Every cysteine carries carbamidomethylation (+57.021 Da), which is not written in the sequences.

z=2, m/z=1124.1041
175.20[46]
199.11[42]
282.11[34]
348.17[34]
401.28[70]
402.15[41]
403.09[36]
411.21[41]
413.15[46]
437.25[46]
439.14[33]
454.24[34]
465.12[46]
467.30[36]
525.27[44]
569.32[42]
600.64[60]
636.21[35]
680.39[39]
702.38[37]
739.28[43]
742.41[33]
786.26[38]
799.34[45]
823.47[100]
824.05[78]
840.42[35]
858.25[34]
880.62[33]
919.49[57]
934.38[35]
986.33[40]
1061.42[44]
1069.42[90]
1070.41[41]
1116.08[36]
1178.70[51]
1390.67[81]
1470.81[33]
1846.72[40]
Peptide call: SSQVAEVRPDISYSIVDLLR (fairly high)
Modifications: none
Calculated mass: 2246.1907 Da
Neutral mass: 2246.194 Da
Order not fixed by the main ion series: S1-E6, V7-R8, P9-D10, I11-D17, L18-R20
Assigned peaks:
mz,ion
823.47,y14^2
1069.42,b10
1390.67,y12
401.28,y3
1178.70,y10
175.20,y1 or b2
1070.41,b10 13C
1846.72,b17
840.42,b8-17

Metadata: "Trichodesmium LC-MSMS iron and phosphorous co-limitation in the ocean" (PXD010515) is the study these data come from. Sampled organism(s): Trichodesmium erythraeum IMS101. Sample details: strain: IMS101. Proteolysis was carried out with trypsin. Data were collected on Orbitrap Fusion. Fragment m/z values are accurate only to about 0.5.